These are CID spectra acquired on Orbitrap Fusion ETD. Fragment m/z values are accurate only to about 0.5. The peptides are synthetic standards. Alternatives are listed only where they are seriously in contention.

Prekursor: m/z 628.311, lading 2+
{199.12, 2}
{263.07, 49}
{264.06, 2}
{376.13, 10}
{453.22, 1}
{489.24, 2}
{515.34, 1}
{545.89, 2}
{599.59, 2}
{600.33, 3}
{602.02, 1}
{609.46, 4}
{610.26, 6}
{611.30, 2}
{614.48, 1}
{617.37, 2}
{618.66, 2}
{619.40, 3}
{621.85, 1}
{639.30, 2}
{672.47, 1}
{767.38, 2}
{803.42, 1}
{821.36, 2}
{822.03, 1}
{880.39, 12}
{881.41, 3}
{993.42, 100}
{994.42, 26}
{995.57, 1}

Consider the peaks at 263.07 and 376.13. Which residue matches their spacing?
Here the gap is 113.06, a match for leucine or isoleucine (L/I) with its residue mass of 113.08.

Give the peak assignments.
- 993.42: b8
- 263.07: y2
- 994.42: b8 M+1
- 880.39: b7
- 376.13: y3
- 881.41: b7 M+1
- 619.40: p-H2O²⁺
- 600.33: y5-NH3
- 545.89: b9²⁺
- 617.37: y5
- 767.38: b6
- 489.24: y4
- 639.30: b5
- 453.22: b4

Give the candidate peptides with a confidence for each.
DSHLWQLLPM[Oxidation] (very strong)

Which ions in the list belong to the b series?
b4, b5, b6, b7, b8 and b9.

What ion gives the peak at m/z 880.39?
The peak at m/z 880.39 is the ion b7, which here means the first 7 residues (DSHLWQL), charge 1+.

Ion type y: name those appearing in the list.
y2, y3, y4 and y5.

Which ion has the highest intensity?
m/z 993.42 = b8; the first 8 residues (DSHLWQLL), charge 1+.